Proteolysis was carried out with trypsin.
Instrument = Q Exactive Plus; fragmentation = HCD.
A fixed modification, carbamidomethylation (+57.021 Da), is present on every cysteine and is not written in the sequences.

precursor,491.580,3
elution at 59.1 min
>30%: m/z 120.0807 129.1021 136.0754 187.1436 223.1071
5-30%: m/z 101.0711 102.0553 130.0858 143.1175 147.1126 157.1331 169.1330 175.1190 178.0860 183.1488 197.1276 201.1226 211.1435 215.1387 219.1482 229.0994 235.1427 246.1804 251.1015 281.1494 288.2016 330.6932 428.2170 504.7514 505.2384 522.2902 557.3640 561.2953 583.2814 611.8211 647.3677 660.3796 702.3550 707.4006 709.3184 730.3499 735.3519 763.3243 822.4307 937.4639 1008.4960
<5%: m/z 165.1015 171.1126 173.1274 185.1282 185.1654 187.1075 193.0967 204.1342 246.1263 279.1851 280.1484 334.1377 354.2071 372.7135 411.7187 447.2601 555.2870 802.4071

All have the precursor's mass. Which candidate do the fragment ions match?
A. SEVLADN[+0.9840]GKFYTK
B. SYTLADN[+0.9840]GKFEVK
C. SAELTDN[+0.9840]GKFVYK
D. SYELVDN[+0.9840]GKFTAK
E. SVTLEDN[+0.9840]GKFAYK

Answer: B

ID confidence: firm, 99%
Annotation: 102.0553 (imm(E)) | 120.0807 (imm(F)) | 129.1021 (y1-H2O) | 130.0858 (y1-NH3) | 136.0754 (imm(Y)) | 147.1126 (y1) | 157.1331 (int(LA-CO)) | 185.1282 (int(LA)) | 187.1436 (int(TL-CO)) | 197.1276 (int(TL-H2O)) | 215.1387 (int(TL)) | 223.1071 (a2) | 246.1804 (y2) | 251.1015 (b2) | 334.1377 (b3-H2O) | 354.2071 (y6(2+)) | 411.7187 (y7(2+)) | 504.7514 (y9(2+)) | 522.2902 (y4) | 561.2953 (y10(2+)) | 611.8211 (y11(2+)) | 707.4006 (y6) | 822.4307 (y7) | 937.4639 (y8) | 1008.4960 (y9)